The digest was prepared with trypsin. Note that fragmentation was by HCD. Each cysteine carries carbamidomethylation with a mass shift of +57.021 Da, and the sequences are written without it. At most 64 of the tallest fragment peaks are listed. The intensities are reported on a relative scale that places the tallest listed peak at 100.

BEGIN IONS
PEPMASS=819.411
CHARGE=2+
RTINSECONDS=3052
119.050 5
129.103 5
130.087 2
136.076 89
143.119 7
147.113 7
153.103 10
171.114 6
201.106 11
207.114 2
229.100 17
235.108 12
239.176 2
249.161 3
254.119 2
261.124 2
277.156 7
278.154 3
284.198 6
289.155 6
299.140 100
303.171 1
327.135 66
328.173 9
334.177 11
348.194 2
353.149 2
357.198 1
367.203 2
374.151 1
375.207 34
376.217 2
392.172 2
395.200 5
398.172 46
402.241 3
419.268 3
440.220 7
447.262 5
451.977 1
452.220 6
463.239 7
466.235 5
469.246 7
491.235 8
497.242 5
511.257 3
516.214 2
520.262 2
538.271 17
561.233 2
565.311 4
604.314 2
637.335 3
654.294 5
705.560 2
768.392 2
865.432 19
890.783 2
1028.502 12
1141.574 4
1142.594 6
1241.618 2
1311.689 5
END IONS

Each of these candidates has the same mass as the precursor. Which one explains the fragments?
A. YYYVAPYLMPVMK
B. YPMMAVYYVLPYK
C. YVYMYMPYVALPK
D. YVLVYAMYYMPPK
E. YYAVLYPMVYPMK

Answer: E

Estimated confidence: 99%
Annotated peaks: y1-H2O 129.103; y1-NH3 130.087; imm Y 136.076; internal-AV-CO 143.119; y1 147.113; internal-AV 171.114; internal-PM-CO 201.106; internal-YA-CO 207.114; internal-PM 229.100; internal-YA 235.108; internal-LY-CO 249.161; internal-YP 261.124; internal-LY 277.156; y2 278.154; internal-AVL 284.198; a2 299.140; b2 327.135; internal-PMV 328.173; internal-YAV 334.177; y3-H2O 357.198; y3 375.207; b3 398.172; internal-YAVL 447.262; a4 469.246; internal-YPMV 491.235; b4 497.242; y4-H2O 520.262; y4 538.271; y5 637.335; y7 865.432; y8 1028.502; y9 1141.574; y11 1311.689